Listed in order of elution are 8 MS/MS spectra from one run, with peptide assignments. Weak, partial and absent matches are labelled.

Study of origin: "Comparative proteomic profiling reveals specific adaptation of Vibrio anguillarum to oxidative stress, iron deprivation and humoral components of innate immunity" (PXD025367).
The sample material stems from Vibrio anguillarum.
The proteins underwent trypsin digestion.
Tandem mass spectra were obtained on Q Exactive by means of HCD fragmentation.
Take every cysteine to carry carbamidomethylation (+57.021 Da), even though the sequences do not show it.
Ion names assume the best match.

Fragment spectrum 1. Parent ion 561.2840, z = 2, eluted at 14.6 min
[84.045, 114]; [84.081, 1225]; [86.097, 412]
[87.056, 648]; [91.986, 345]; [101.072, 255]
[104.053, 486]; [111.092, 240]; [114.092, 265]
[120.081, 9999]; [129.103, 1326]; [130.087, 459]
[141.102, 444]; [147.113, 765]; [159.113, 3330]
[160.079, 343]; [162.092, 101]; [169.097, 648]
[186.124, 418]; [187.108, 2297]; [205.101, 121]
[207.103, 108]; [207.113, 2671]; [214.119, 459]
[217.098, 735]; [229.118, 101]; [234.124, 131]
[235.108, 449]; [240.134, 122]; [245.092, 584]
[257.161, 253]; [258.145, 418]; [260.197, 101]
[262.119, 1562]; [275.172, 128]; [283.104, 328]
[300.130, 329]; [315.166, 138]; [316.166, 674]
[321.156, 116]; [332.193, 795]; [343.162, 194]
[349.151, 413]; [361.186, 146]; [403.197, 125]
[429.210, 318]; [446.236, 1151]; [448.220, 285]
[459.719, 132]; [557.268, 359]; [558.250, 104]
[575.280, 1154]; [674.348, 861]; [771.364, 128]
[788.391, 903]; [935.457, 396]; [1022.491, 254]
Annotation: y1 +K at 147.113; y2 +Q at 275.172; y3 +G at 332.193; y4 +N at 446.236; y5 +E at 575.280; y6 +V at 674.348; y7 +N at 788.391; y8 +F at 935.457; y9 +S at 1022.491; b2 +VS at 187.108; b4 +FN at 448.220; y1-18 at 129.103; y1-17 at 130.087; y2-18 at 257.161; y2-17 at 258.145; y3-17 at 315.166; y4-17 at 429.210; y5-18 at 557.268; y5-17 at 558.250; y7-17 at 771.364; y8-17^2 at 459.719; b2-18 at 169.097; b3-18 at 316.166; a2 at 159.113; internal NV-28 at 186.124; internal SF-28 at 207.113; internal NV at 214.119; internal SF-18 at 217.098; internal VE at 229.118; internal FN-28 at 234.124; internal SF at 235.108; internal FN at 262.119; internal NGQ at 300.130; internal NVE at 343.162; internal SFN at 349.151; internal FNV at 361.186; immonium E-18 at 84.045; immonium K-17 at 84.081; immonium N at 87.056; immonium Q at 101.072; immonium F at 120.081
Best hit: VSFNVENGQK
P(correct): 99%

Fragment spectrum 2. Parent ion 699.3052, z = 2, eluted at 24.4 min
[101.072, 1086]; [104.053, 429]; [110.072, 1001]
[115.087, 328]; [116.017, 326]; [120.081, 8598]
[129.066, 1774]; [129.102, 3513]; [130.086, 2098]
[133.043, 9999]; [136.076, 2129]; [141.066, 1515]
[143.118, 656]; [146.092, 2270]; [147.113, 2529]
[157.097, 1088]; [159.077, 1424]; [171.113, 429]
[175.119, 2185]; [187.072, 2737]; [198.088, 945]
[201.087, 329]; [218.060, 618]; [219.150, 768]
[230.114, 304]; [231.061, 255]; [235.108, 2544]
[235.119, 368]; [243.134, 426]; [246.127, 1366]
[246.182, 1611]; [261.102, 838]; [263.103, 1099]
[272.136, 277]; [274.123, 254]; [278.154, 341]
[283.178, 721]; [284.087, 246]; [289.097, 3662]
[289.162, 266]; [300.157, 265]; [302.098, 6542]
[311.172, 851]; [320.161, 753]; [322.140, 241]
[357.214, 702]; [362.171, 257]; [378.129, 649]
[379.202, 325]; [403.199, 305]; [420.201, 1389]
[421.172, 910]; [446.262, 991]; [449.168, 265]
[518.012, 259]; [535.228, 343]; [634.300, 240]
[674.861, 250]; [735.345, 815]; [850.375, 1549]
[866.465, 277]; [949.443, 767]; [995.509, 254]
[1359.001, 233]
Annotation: y1 +R at 175.119; y2 +N at 289.162; y3 +M at 420.201; y4 +D at 535.228; y5 +V at 634.300; y6 +T at 735.345; y7 +D at 850.375; y8 +V at 949.443; b2 +AD at 187.072; b3 +D at 302.098; b4 +F at 449.168; y2-17 at 272.136; b3-18 at 284.087; a2 at 159.077; a4 at 421.172; internal DFV at 362.171; internal DDF at 378.129; immonium M at 104.053; immonium F at 120.081
Best hit: ADDFVDTVDMNR
P(correct): 99%
Probable co-eluting peptide: AGCLESSFVAEVK (2+), giving b2 at 129.066; y1 at 147.113; y2 at 246.182; b3 at 289.097; y4 at 446.262; y8 at 866.465; y9 at 995.509

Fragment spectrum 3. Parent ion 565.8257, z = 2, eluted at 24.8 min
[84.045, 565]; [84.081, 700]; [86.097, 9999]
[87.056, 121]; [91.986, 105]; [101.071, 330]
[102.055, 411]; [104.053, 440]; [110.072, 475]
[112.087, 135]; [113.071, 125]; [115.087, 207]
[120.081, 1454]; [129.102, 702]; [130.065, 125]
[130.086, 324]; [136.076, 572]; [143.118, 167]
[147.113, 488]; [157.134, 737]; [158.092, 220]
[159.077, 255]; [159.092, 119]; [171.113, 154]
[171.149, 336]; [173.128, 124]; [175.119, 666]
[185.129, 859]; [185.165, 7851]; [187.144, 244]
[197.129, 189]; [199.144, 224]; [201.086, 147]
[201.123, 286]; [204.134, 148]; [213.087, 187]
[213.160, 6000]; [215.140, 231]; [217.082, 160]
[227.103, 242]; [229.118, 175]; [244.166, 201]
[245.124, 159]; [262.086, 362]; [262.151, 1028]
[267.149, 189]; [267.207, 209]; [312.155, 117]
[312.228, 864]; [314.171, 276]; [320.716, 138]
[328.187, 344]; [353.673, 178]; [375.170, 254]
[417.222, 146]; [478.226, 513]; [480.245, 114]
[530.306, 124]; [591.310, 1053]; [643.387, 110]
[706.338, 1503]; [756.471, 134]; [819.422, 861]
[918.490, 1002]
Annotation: y1 +R at 175.119; y2 +S at 262.151; y4 +SE at 478.226; y5 +I at 591.310; y6 +D at 706.338; y6^2 at 353.673; y7 +I at 819.422; y8 +V at 918.490; b2 +IV at 213.160; b3 +V at 312.228; y1-17 at 158.092; y2-17 at 245.124; a2 at 185.165; internal VV-28 at 171.149; internal IS-28 at 173.128; internal VV at 199.144; internal IS at 201.123; internal SE at 217.082; internal ID at 229.118; internal VID at 328.187; immonium E-18 at 84.045; immonium L/I at 86.097; immonium E at 102.055; immonium R-17 at 112.087
Best hit: IVVIDISESR
P(correct): 99%

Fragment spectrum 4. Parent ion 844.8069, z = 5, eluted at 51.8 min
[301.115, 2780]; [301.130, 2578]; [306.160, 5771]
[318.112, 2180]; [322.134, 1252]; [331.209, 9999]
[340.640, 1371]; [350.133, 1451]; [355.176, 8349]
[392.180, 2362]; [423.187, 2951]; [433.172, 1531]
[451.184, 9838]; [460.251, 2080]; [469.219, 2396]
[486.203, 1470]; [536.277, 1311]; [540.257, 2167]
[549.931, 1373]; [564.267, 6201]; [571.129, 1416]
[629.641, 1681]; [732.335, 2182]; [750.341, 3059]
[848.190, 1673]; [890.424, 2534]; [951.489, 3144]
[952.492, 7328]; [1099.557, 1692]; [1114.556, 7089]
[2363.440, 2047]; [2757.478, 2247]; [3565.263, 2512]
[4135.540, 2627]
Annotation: y3 +GVR at 331.209; y4 +E at 460.251; y9 at 951.489; y10 +Y at 1114.556; b4 at 451.184; b5 +I at 564.267; b6 +W at 750.341; b4-18 at 433.172; b6-18 at 732.335; a4 at 423.187; internal NGE at 301.115; internal HY at 301.130; internal GEM at 318.112; internal ADY at 350.133; internal PWA at 355.176; internal DYI at 392.180; internal PWAN at 469.219; internal PWANA at 540.257
Best hit: TADYIWFNGEMVPWANANVHVLTHAMHYGTSVFEGVR
P(correct): 60%

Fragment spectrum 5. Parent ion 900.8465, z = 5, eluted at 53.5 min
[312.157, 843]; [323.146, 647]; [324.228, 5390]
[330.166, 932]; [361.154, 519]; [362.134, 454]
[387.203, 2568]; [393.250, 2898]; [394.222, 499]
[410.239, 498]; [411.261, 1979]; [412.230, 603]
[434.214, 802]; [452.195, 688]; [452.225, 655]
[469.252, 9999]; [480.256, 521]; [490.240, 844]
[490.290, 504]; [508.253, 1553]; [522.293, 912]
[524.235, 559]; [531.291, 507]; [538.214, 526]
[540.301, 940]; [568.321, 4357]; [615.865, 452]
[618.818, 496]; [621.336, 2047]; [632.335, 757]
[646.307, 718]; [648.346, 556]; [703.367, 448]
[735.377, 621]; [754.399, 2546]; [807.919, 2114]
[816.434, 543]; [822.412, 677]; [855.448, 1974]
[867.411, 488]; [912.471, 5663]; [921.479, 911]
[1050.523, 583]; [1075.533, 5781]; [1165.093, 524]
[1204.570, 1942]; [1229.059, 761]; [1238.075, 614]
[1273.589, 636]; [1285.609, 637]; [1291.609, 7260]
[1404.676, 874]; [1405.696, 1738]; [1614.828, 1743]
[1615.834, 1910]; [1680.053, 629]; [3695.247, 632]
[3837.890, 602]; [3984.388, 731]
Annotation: y3 +QHK at 412.230; y4 +G at 469.252; y5 +V at 568.321; y6 +W at 754.399; y7 +T at 855.448; y8 +G at 912.471; y9 +Y at 1075.533; y10 +E at 1204.570; y11 +S at 1291.609; y11^2 at 646.307; y14 +PLL at 1614.828; y14^2 at 807.919; b3 +IWS at 387.203; y3-18 at 394.222; y4-17 at 452.225; y11-18 at 1273.589; internal LSE-18 at 312.157; internal GQH at 323.146; internal LPL at 324.228; internal LSE at 330.166; internal SCL at 361.154; internal PLLS at 411.261; internal PLLSE at 540.301; internal PVSHLN at 648.346; internal PLLSEY at 703.367; y14+i at 1615.834
Best hit: IWSPVSHLNSVLNSDELRDAYESCLPLLSEYGTWVGQHK
P(correct): 90%

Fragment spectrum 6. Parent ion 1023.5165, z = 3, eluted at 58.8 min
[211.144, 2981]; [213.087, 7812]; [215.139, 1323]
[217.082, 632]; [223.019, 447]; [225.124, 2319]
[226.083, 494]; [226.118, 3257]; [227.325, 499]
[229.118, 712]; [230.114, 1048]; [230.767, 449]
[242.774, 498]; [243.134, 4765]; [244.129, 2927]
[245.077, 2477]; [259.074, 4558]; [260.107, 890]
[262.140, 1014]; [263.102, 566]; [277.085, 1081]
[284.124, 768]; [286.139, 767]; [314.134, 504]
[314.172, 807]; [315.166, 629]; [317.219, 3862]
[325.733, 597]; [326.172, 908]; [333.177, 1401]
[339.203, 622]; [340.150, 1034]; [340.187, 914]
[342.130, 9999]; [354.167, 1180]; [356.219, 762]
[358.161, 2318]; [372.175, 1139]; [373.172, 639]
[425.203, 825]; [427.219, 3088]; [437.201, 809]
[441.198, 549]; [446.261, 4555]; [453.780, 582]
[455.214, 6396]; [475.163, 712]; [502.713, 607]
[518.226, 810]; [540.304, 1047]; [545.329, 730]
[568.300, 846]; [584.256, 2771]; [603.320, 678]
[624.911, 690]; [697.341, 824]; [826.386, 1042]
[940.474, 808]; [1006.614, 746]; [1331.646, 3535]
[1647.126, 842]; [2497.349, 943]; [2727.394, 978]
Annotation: y3 +LGK at 317.219; y4 +E at 446.261; y12 at 1331.646; b2 +LP at 211.144; b3 +D at 326.172; b4 +E at 455.214; b5 +I at 568.300; b6 +E at 697.341; b4-18 at 437.201; a4 at 427.219; a5 at 540.304; internal IEA at 314.172; internal DEI-18 at 340.150; internal PIE at 340.187; internal PDE at 342.130; internal EIE-18 at 354.167; internal IEL at 356.219; internal DEI at 358.161; internal EIE at 372.175; internal PDEIE at 584.256
Best hit: LPDEIELEIEAELDKPIECVESAELGK
P(correct): 90%

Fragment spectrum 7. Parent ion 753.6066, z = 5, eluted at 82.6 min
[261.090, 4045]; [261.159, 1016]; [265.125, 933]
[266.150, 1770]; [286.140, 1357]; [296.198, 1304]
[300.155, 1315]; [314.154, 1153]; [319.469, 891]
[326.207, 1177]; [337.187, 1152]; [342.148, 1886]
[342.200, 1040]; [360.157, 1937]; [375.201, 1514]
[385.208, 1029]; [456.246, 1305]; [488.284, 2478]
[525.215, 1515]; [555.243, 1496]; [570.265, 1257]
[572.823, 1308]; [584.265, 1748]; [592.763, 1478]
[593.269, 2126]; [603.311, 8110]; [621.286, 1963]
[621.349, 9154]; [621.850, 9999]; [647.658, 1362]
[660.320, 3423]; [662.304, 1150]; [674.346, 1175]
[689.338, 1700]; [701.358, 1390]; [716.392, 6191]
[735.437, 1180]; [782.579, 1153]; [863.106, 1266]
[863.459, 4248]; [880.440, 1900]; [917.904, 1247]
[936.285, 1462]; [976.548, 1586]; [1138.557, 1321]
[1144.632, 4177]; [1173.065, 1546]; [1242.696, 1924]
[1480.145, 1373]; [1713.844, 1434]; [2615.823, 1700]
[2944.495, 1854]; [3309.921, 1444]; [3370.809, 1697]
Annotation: y3 +AER at 375.201; y4 +L at 488.284; y5 +D at 603.311; y6 +I at 716.392; y7 +F at 863.459; y8 +L at 976.548; y10 +PA at 1144.632; y10^2 at 572.823; y11^2 +P at 621.349; b2 +EM at 261.090; b3 +V at 360.157; b6 +VEL at 701.358; b3-18 at 342.148; b5-18 at 570.265; internal LF at 261.159; internal APP at 266.150; internal EGV at 286.140; internal LEG at 300.155; internal APPA at 337.187; internal VEL at 342.200; internal VDVA at 385.208; y11^2+i at 621.850
Best hit: EMVVELLNGLNAELEGVTGVDVAVAPPALFIDLAER
P(correct): 90%

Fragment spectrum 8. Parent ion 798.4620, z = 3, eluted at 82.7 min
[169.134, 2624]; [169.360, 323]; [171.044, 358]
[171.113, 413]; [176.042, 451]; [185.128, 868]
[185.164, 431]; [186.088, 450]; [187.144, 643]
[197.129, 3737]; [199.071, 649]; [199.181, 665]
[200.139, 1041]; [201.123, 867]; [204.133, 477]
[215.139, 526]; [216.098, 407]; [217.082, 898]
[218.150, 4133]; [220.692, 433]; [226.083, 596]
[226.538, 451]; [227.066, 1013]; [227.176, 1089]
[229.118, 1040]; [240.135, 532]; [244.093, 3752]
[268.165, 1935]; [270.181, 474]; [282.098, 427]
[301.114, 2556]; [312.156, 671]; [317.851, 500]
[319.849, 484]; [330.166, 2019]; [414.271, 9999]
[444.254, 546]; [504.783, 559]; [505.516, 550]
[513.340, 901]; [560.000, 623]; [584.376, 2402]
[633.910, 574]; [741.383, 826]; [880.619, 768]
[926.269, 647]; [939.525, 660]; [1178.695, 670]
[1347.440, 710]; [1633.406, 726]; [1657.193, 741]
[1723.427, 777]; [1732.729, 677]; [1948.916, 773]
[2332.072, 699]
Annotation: y2 +AK at 218.150; y4 +PV at 414.271; y5 +V at 513.340; y6 +A at 584.376; b2 +DQ at 244.093; b3 +G at 301.114; b7 at 741.383; y2-18 at 200.139; y2-17 at 201.123; b2-18 at 226.083; b2-17 at 227.066; a2 at 216.098; internal VP-28 at 169.134; internal AV at 171.113; internal LA at 185.128; internal QG at 186.088; internal LT-28 at 187.144; internal VP at 197.129; internal TD-18 at 199.071; internal LL-28 at 199.181; internal LT at 215.139; internal TD at 217.082; internal LL at 227.176; internal VE at 229.118; internal AVP at 268.165; internal LTD-18 at 312.156; internal LTD at 330.166
Best hit: DQGVEVLLLTDLLADTLAVPVAK
P(correct): 90%